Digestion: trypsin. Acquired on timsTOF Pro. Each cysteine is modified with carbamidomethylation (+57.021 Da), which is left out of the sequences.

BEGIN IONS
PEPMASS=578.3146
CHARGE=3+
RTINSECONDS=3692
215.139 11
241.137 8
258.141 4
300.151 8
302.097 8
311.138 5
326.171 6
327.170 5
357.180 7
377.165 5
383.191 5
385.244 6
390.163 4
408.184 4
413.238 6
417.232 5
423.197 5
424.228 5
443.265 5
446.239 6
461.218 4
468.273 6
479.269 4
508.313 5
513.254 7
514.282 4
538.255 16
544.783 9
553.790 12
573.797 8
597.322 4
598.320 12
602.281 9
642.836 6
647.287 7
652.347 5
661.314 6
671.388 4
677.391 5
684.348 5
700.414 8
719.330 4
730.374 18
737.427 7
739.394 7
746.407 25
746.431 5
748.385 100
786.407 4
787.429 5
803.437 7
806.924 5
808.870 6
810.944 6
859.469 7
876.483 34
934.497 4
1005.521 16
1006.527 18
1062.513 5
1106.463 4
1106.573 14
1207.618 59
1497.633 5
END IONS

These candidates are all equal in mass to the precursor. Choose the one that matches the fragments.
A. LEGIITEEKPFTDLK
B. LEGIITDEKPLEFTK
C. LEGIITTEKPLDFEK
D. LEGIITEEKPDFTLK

It is C, LEGIITTEKPLDFEK. The b and y ions that match come to 5 for A, 5 for B, 10 for C and 6 for D.

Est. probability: 99%
Fragment ions:
| m/z | ion |
|---|---|
| 215.139 | a2 |
| 258.141 | y2-18 |
| 300.151 | b3 |
| 326.171 | y5^2 |
| 385.244 | a4 |
| 413.238 | b4 |
| 508.313 | b5-18 |
| 538.255 | y4 |
| 544.783 | y9-18^2 |
| 553.790 | y9^2 |
| 602.281 | PLDFE internal |
| 652.347 | y11-17^2 |
| 730.374 | y6-18 |
| 748.385 | y6 |
| 876.483 | y7 |
| 1005.521 | y8 |
| 1006.527 | y8 iso1 |
| 1106.573 | y9 |
| 1207.618 | y10 |